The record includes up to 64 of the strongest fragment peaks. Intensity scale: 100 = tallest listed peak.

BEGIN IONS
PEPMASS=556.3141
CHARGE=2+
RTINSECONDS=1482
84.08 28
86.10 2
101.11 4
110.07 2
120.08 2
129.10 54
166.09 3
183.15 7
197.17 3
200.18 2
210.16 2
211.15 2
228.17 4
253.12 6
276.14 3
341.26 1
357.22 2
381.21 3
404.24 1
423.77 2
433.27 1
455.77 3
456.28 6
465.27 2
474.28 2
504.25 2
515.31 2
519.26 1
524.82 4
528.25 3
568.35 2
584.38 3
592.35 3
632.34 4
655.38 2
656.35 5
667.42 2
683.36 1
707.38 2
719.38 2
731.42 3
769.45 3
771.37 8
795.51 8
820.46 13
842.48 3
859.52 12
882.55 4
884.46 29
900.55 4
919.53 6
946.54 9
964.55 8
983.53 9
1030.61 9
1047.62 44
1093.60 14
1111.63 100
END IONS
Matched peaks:
- imm K-NH3, 84.08
- imm L/I, 86.10
- a1, 101.11
- imm F, 120.08
- y1, 166.09
- a2, 200.18
- b2-H2O, 210.16
- b2-NH3, 211.15
- b2, 228.17
- y2, 253.12
- b3, 341.26
- internal LDK, 357.22
- y3, 381.21
- internal KM[Oxidation]K, 404.24
- b4, 456.28
- b8-NH3++, 465.27
- internal LDKM[Oxidation], 504.25
- internal DKM[Oxidation]K, 519.26
- y4, 528.25
- b5, 584.38
- y5-CH4SO, 592.35
- y5, 656.35
- y6-CH4SO, 707.38
- b6, 731.42
- y6, 771.37
- b7-CH4SO, 795.51
- y7-CH4SO, 820.46
- b7-NH3, 842.48
- b7, 859.52
- b8-CH4SO, 882.55
- y7, 884.46
- y8-CH4SO, 919.53
- b8, 946.54
- y8, 983.53
- precursor, 1111.63
Peptide call: KVLDKM[Oxidation]KSF, near certain, 99%
Modified residues: oxidation on M6 | Molecular formula: C50H86N12O14S | Calculated monoisotopic mass: 1110.6107 Da | Precursor mass error: +2.6 ppm | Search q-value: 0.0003 | From protein: Glucose-6-phosphate isomerase (GPI, P06744) | Position in protein: 124-132 | Organism: Homo sapiens | Measured neutral mass: 1110.614 Da | Order not fixed by the main ion series: none

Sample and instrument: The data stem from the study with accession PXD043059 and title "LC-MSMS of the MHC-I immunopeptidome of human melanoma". Organism(s): Homo sapiens. Protease: none. Acquisition was done on orbitrap.